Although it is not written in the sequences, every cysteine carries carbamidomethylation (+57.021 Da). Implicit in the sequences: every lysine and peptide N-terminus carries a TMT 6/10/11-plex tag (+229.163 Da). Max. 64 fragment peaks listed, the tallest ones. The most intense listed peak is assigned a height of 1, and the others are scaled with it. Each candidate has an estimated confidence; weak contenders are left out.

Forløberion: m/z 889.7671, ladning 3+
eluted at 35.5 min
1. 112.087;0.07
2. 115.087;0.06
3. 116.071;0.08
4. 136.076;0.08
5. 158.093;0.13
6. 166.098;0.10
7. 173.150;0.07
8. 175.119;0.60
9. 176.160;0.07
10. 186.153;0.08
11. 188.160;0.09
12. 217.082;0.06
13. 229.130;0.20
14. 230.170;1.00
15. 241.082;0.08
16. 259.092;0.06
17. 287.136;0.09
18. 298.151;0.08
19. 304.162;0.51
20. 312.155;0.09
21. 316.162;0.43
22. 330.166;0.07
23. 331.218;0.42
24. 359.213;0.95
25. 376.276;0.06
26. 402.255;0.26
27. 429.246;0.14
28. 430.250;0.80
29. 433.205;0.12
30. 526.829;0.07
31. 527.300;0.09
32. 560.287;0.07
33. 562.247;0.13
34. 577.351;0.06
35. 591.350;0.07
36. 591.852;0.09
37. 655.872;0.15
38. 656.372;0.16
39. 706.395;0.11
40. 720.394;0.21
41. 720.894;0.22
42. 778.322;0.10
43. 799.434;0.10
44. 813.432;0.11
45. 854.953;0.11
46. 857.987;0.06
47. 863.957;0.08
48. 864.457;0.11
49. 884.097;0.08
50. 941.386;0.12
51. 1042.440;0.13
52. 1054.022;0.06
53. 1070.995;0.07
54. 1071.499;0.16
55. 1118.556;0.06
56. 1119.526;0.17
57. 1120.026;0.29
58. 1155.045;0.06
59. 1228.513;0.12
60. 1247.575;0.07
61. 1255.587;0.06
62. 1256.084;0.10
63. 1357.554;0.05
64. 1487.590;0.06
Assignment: EAPPAKEEEWTYSEEEER (confidence 99%)
Modifications: only the fixed ones
Chemical formula: C111[13C]8H177N25[15N]2O42
Calculated monoisotopic mass: 2666.2754 Da
Precursor mass error: +1.5 ppm
Cleavages seen: 14 of 17
Source protein: Titin (Ttn, A2AT68)
Residues: 502-519
Organism: Mus musculus
Stretches of unproven order: P4-K6, S13-E14
Annotation:
175.12,y1
304.16,y2
433.21,y3
562.25,y4
778.32,y6
941.39,y7
1042.44,y8
1228.51,y9
1357.55,y10
1071.00,y15++
1119.53,y16++
1155.05,y17++
359.21,b1
430.25,b2
527.30,b3
526.83,b6++
591.35,b7++
655.87,b8++
720.39,b9++
813.43,b10++
863.96,b11++
158.09,y1-NH3
287.14,y2-NH3
854.95,b11-H2O++
331.22,a1
402.26,a2
884.10,prec-NH3+++
217.08,int(SE)
241.08,int(EE-H2O)
259.09,int(EE)
112.09,Imm-R-NH3
136.08,Imm-Y
230.17,intact tag
591.85,b7++ 13C
656.37,b8++ 13C
720.89,b9++ 13C
864.46,b11++ 13C
1071.50,y15++ 13C
1120.03,y16++ 13C

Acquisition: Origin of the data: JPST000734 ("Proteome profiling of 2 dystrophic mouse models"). The sample originates from Mus musculus. Conditions of this sample: strain: C57BL/6 background; material: tibialis anterior muscle; health: mixed: healthy and Duchenne muscular dystrophy models; multiplexed genotypes: wild type, mdx, mdx52 (3 mice each); fraction: IEF fraction 23. The protease used was trypsin. Fragmentation was carried out by HCD, with Q Exactive as the instrument.